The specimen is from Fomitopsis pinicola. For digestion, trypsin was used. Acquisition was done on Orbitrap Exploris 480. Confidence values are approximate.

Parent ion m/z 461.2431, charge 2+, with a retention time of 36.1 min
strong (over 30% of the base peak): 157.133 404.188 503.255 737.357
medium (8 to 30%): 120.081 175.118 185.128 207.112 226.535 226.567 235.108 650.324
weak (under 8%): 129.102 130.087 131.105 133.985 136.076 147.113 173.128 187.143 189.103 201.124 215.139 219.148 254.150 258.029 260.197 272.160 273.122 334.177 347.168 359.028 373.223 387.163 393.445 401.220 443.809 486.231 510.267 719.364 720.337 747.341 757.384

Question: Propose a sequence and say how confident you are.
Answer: AISFVGGDR [near certain, 99%]

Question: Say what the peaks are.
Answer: 120.081 (Imm-F), 157.133 (a2), 173.128 (int. IS-CO), 175.118 (y1), 185.128 (b2), 201.124 (int. IS), 207.112 (int. SF-CO), 235.108 (int. SF), 254.150 (b3-H2O), 272.160 (b3), 273.122 (y2-NH3), 334.177 (int. SFV), 347.168 (y3), 387.163 (y4-NH3), 401.220 (b4-H2O), 404.188 (y4), 486.231 (y5-NH3), 503.255 (y5), 650.324 (y6), 737.357 (y7)